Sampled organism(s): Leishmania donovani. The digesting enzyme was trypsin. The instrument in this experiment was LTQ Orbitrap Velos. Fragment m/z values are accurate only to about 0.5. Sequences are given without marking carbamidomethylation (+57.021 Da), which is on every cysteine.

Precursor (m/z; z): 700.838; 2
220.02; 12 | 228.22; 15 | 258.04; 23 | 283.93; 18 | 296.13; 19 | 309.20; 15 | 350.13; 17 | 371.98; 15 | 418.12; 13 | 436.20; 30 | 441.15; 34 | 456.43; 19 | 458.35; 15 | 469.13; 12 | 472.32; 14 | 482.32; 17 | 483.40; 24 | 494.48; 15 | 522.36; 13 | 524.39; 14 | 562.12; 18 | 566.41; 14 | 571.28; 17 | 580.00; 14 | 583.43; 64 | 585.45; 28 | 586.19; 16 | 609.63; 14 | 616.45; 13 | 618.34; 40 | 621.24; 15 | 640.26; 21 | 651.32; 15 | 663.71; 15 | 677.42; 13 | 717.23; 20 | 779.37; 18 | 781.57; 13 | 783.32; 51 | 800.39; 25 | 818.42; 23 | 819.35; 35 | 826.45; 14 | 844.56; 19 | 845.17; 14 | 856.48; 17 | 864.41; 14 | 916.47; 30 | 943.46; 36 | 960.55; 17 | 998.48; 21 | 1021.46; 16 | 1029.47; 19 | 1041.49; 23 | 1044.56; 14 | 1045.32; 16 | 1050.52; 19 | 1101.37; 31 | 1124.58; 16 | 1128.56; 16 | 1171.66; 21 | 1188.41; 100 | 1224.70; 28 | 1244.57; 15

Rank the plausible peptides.
  VLSGTCSLFCEK - very high, 99%

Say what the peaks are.
ion	m/z
y(10)	1188.41
y(4)	583.43
y(6)	783.32
b(6)	618.34
y(7)	943.46
y(9)	1101.37
y(3)	436.20
b(8)-H2O	800.39
b(8)	818.42
y(11)(2+)	651.32
b(5)	458.35
y(8)	1044.56
y(7)(2+)	472.32
y(3)-H2O	418.12

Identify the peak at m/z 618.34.
Peak at m/z 618.34, assigned b(6): the first 6 residues (VLSGTC), charge 1+.

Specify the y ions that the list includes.
y3, y4, y6, y7, y8, y9, y10 and y11.